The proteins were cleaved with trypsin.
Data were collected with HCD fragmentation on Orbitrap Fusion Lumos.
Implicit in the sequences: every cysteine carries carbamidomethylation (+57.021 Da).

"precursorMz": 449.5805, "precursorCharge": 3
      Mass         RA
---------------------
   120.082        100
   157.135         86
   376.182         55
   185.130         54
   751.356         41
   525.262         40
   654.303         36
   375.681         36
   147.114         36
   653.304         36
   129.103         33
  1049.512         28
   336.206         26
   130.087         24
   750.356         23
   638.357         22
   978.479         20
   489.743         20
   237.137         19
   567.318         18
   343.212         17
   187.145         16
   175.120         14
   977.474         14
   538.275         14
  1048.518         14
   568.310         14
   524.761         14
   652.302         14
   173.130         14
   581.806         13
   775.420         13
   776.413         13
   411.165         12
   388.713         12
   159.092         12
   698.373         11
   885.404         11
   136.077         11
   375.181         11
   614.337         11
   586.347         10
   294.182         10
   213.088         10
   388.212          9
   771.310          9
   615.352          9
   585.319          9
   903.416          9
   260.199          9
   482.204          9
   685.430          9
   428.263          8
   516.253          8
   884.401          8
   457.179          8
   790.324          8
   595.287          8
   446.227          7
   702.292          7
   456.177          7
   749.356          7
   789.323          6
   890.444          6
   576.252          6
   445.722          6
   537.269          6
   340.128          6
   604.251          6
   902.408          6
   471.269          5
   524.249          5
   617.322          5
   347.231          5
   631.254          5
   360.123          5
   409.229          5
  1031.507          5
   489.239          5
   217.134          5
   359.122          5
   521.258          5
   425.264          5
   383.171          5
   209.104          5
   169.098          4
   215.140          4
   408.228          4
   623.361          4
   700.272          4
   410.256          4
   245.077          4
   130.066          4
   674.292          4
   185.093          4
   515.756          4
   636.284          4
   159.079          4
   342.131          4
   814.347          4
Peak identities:
* 157.135 = a2
* 185.130 = b2
* 525.262 = y10²⁺ iso1
* 147.114 = y1
* 129.103 = y1-H2O
* 130.087 = y1-NH3
* 638.357 = y6
* 978.479 = y9 iso1
* 489.743 = y9²⁺ iso1
* 567.318 = y5
* 977.474 = y9
* 1048.518 = y10
* 524.761 = y10²⁺
* 775.420 = y7
* 411.165 = int ASDH
* 388.713 = y7²⁺ iso1
* 136.077 = imm Y
* 388.212 = y7²⁺
* 260.199 = y2
* 516.253 = y10-NH3²⁺
* 446.227 = y8²⁺ iso1
* 890.444 = y8
* 445.722 = y8²⁺
* 340.128 = int SDH
* 347.231 = y3
* 489.239 = y9²⁺
* 515.756 = y10-H2O²⁺
What it could be:
1) IAIASDHAGYSLK picked at isotope +1 (prob. 99%)
Elemental formula: C60H96N16O19
Share of listed intensity explained: 37%
Stretches of unproven order: I1-A2, G9-Y10